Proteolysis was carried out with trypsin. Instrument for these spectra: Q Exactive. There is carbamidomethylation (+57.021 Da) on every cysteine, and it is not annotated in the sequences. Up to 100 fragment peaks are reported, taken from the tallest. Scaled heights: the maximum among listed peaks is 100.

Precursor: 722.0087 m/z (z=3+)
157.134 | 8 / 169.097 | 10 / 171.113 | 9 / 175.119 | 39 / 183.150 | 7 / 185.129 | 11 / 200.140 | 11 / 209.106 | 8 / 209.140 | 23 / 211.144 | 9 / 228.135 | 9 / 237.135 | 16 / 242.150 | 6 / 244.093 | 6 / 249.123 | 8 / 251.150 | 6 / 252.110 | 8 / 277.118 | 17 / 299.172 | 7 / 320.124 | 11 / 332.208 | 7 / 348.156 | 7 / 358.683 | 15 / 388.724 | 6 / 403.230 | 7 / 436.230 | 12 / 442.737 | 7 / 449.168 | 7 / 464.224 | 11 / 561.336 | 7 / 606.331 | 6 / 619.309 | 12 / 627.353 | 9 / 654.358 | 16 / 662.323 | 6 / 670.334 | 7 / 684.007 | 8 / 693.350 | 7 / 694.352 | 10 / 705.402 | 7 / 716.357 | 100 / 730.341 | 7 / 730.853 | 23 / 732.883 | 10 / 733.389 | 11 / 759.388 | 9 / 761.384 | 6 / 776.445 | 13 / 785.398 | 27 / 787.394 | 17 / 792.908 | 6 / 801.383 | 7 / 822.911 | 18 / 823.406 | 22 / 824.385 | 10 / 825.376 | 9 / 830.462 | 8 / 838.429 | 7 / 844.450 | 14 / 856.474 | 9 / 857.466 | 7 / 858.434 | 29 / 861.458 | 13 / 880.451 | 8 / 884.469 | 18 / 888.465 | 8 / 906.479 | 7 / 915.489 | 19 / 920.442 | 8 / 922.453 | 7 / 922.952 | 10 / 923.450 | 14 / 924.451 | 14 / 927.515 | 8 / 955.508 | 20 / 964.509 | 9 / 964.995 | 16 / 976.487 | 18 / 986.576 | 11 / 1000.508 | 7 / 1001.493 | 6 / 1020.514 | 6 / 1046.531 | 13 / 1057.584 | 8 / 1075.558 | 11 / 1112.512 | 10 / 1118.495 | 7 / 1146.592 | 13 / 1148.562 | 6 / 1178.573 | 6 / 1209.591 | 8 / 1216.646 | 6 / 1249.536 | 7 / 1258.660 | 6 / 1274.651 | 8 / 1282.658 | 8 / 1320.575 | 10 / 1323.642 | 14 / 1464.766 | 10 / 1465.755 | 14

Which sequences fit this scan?
GDFEAALHNYMAKPSELDR (high, 99%)

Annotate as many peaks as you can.
y6	716.357
y1	175.119
y15^2	858.434
y12^2	730.853
y14^2 13C	823.406
y8	915.489
y14^2	822.911
y13^2	787.394
y6^2	358.683
y11	1323.642
y7	844.450
y16^2 13C	923.450
y9	1046.531
internal ALHN	436.230
y5	619.309
b3	320.124
b12	1320.575
y16^2	922.952
y10	1209.591
internal FEA	348.156
b10	1118.495
y3	403.230
b4	449.168
b11	1249.536
y11^2	662.323

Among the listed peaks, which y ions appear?
y1, y3, y5, y6, y7, y8, y9, y10, y11, y12, y13, y14, y15 and y16.

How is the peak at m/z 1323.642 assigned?
m/z 1323.642 is labelled y11, which refers to the last 11 residues (NYMAKPSELDR), charge 1+.

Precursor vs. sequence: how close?
-0.6 ppm, based on a calculated m/z of 722.0091.

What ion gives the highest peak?
m/z: 716.357 | Ion: y6 | Description: the last 6 residues (PSELDR), charge 1+